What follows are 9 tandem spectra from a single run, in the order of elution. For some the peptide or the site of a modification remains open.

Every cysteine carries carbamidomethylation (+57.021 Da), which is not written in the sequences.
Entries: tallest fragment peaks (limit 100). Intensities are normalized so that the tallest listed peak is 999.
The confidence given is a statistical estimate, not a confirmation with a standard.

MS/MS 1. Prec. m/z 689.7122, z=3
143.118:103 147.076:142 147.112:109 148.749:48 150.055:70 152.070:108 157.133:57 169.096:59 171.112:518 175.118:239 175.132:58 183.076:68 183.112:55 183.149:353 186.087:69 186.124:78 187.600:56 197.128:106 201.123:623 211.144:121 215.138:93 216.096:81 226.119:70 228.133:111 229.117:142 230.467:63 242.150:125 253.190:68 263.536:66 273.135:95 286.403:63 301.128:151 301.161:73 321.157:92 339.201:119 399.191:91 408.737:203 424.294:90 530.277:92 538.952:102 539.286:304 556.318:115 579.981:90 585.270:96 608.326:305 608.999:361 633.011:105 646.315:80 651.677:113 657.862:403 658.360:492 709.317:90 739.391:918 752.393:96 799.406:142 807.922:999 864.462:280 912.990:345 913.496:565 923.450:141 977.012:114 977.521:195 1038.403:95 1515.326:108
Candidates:
1) IGAPIHYVGVGADREALATR at M+1 - 0.99
Interpreted peaks:
  143.118 a2+
  169.096 internal AP
  171.112 b2+
  175.118 y1+
  183.149 internal PI-CO
  211.144 internal PI
  226.119 internal GAP
  228.133 internal VGA
  242.150 b3+
  273.135 internal HY-CO
  301.128 internal HY
  339.201 b4+
  408.737 y7++
  530.277 y10++
  608.326 y12++
  608.999 y17+++
  651.677 y19+++
  657.862 y13++
  658.360 y13++ isotope
  739.391 y14++
  799.406 y15-NH3++
  807.922 y15++
  864.462 y16++
  912.990 y17++
  913.496 y8-H2O+
  977.012 y19++
  977.521 y19++ isotope

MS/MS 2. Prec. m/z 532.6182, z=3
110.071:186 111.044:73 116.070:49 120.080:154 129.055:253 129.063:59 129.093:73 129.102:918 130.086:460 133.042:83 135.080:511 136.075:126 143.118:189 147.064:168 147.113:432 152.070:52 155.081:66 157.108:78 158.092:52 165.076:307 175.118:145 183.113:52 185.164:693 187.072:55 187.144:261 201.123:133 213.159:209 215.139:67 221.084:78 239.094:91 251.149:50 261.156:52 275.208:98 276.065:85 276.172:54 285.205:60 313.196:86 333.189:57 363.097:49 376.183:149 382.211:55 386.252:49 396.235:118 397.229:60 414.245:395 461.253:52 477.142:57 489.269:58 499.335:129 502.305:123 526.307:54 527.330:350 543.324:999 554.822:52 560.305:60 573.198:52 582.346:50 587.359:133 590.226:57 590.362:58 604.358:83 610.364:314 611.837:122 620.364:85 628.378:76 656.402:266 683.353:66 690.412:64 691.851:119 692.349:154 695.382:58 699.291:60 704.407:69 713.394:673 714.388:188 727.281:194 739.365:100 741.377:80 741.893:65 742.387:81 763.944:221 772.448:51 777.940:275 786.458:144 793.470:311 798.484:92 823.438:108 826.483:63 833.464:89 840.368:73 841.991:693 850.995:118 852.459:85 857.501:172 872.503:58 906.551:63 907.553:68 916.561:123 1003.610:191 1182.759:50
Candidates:
1) IVCDSNLHIPLASR at M+1 - 0.99
Interpreted peaks:
  110.071 immonium H
  133.042 immonium C(cam)
  157.108 y1-H2O+
  158.092 y1-NH3+
  175.118 y1+
  185.164 a2+
  213.159 b2+
  333.189 y3+
  363.097 internal CDS
  477.142 internal CDSN
  526.307 y5-NH3+
  543.324 y5+
  611.837 y11++
  656.402 y6+
  691.851 y12++
  692.349 y12++ isotope
  741.377 y13++
  793.470 y7+
  906.551 y8+
  907.553 y8+ isotope

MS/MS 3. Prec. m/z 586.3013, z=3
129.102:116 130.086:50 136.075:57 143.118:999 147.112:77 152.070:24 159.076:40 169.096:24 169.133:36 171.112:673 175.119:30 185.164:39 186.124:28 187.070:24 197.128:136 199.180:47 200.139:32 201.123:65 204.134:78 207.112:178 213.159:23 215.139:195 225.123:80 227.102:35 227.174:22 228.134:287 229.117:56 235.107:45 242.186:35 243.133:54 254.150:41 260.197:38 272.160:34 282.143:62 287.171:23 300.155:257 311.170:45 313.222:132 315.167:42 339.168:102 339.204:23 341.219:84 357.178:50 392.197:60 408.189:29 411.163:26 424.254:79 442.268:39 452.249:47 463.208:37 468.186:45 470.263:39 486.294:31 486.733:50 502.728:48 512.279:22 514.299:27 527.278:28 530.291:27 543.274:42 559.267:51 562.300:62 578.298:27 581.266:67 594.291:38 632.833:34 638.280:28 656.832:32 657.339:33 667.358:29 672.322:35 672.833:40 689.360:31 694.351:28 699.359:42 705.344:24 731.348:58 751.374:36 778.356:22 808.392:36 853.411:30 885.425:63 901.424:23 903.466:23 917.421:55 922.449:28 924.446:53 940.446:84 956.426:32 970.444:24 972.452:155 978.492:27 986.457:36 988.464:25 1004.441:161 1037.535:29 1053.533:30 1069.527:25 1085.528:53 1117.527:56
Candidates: unassigned

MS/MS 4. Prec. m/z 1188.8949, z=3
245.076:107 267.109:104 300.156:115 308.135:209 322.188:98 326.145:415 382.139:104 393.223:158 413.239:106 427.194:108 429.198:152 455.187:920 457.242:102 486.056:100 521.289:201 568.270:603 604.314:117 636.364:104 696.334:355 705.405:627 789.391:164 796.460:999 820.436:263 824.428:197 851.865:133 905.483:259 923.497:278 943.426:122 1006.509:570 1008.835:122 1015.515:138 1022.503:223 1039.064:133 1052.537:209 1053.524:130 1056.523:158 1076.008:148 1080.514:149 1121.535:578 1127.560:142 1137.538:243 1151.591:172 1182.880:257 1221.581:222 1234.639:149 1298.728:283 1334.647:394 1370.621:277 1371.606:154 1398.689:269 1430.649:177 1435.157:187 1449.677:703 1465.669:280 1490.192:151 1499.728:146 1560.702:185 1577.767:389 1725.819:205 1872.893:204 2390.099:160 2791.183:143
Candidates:
1) TSHEIQKVEVM[Oxidation]DYDFFKDNVDWDAIQAFR at M+2 - 0.99
Interpreted peaks:
  267.109 internal HE
  300.156 internal DAI
  308.135 b3-H2O+
  322.188 y2+
  326.145 b3+
  393.223 y3+
  427.194 a4+
  455.187 b4+
  457.242 internal KDNV
  521.289 y4+
  568.270 b5+
  696.334 b6+
  705.405 y6+
  789.391 y13++
  820.436 y7+
  824.428 b7+
  905.483 b8-H2O+
  923.497 b8+
  1006.509 y8+
  1052.537 b9+
  1121.535 y9+
  1151.591 b10+
  1221.581 b20++
  1234.639 b11-CH4SO+
  1334.647 y11+
  1449.677 y12+
  1577.767 y13+

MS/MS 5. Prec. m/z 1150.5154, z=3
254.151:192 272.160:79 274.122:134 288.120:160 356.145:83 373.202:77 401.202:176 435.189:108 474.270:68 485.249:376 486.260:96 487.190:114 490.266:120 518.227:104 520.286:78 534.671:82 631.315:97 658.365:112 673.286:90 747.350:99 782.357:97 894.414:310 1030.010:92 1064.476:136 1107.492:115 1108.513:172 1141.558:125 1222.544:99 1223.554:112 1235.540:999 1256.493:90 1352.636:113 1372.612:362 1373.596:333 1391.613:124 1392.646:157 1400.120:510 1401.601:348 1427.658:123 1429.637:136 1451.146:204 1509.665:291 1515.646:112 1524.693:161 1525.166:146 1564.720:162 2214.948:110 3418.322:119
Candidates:
1) LSAEFTPEEMVSHSFFVHHPEDFFDFYR at M+2 - 0.90
Interpreted peaks:
  254.151 b3-H2O+
  272.160 b3+
  288.120 internal SAE
  356.145 internal PEE
  401.202 b4+
  435.189 internal SAEF
  485.249 y3+
  631.315 b6-H2O+
  673.286 internal PEEMVS
  747.350 y5+
  894.414 y6+
  1107.492 y17++
  1222.544 y19++
  1235.540 y9+
  1372.612 y10+
  1391.613 y22-NH3++
  1400.120 y22++
  1509.665 y11+
  1515.646 y24-NH3++

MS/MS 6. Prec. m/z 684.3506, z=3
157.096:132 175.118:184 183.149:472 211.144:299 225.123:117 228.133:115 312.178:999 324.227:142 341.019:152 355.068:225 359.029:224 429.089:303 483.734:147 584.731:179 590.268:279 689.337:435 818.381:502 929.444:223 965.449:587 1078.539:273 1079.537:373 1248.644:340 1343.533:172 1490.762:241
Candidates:
1) TTM[Oxidation]PILEGILFEVYDHR at M+1 - 0.85
2) TTMP[Oxidation]ILEGILFEVYDHR at M+1 - 0.10
The doubt is over which residue is modified.
Interpreted peaks (first sequence):
  175.118 y1+
  183.149 internal PI-CO
  211.144 internal PI
  312.178 y2+
  324.227 internal PIL
  590.268 y4+
  689.337 y5+
  818.381 y6+
  965.449 y7+
  1078.539 y8+
  1079.537 y8+ isotope
  1248.644 y10+
  1490.762 y12+

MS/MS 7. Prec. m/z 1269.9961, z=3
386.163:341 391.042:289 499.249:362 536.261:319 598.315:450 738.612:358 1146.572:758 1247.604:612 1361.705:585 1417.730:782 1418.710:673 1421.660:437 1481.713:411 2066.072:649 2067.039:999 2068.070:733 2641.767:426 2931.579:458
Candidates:
1) LEGGAAVCSQIGAITAAGIPVMAHLGLTPQSVNAFGGNR at M+2 - 0.60
Interpreted peaks:
  499.249 b6+
  598.315 b7+
  1146.572 y11+
  1247.604 y12+
  1417.730 y14+
  2066.072 y20+
  2068.070 b22+

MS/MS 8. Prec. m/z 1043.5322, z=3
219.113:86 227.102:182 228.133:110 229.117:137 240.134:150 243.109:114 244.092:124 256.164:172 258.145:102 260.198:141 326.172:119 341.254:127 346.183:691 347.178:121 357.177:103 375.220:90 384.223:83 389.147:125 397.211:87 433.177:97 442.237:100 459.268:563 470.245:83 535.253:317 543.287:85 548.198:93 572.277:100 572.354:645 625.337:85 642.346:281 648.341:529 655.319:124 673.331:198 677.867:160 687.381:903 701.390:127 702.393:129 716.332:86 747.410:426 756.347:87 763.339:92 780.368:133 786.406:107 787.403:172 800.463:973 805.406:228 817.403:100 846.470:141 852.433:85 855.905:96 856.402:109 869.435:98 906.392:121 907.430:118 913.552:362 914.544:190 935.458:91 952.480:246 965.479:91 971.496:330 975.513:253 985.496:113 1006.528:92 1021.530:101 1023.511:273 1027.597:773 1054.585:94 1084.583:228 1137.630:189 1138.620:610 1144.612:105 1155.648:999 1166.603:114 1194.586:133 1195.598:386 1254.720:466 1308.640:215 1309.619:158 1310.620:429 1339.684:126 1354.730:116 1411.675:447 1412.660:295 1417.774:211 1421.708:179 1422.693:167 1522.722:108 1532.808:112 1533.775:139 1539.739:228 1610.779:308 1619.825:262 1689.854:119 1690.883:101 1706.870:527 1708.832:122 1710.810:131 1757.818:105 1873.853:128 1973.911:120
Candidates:
1) EKGVEVYFAGNNISSDYVQNLIDIIGNR at M+1 - 0.98
Interpreted peaks:
  219.113 internal FA
  228.133 internal NI
  229.117 internal VE
  240.134 b2-H2O+
  243.109 internal QN
  258.145 b2+
  346.183 y3+
  397.211 b4-NH3+
  442.237 y4-NH3+
  459.268 y4+
  543.287 b5+
  572.354 y5+
  642.346 b6+
  687.381 y6+
  787.403 b7-H2O+
  800.463 y7+
  805.406 b7+
  855.905 b16++
  856.402 b16++ isotope
  913.552 y8+
  935.458 b8-NH3+
  952.480 b8+
  1023.511 b9+
  1027.597 y9+
  1137.630 y10-H2O+
  1138.620 y10-NH3+
  1155.648 y10+
  1194.586 b11+
  1195.598 b11+ isotope
  1254.720 y11+
  1308.640 b12+
  1417.774 y12+
  1421.708 b13+
  1532.808 y13+
  1619.825 y14+
  1689.854 y15-NH3+
  1706.870 y15+
  1710.810 b16+
  1873.853 b17+

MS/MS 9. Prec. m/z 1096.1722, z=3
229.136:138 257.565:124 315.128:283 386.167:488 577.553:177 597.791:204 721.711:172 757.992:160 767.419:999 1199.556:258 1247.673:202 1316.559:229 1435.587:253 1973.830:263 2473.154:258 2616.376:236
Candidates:
1) NAEAITQQIVDQFYAMFDAMDDPYFKGR at M+2 - 0.45
2) NAEAITQQ[Deamidated]IVDQFYAMFDAMDDPYFKGR at M+1 - 0.05
3) NAEAITQ[Deamidated]QIVDQFYAMFDAMDDPYFKGR at M+1 - 0.05
4) NAEAITQQIVDQ[Deamidated]FYAMFDAMDDPYFKGR at M+1 - 0.05
The 1 Da shift has two readings: isotope or deamidation.
Interpreted peaks (first sequence):
  315.128 b3+
  386.167 b4+
  767.419 y6+
  1199.556 y10+
  1973.830 y16+

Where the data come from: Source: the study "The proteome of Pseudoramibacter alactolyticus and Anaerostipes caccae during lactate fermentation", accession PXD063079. The study's record names Anaerostipes caccae and Pseudoramibacter alactolyticus. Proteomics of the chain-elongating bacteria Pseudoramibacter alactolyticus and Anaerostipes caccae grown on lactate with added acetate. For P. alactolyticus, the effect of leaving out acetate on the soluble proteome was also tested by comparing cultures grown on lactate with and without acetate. Mid-exponential cell pellets lysed by bead beating in deoxycholate/B-PER, TCA precipitation, reduction/alkylation, trypsin digestion, C18 tip cleanup; label-free nanoLC-MS/MS on Q Exactive, C18, positive mode, Top10 DDA. Proteins were proteolysed with trypsin. MS instrument: Q Exactive | fragmentation: HCD.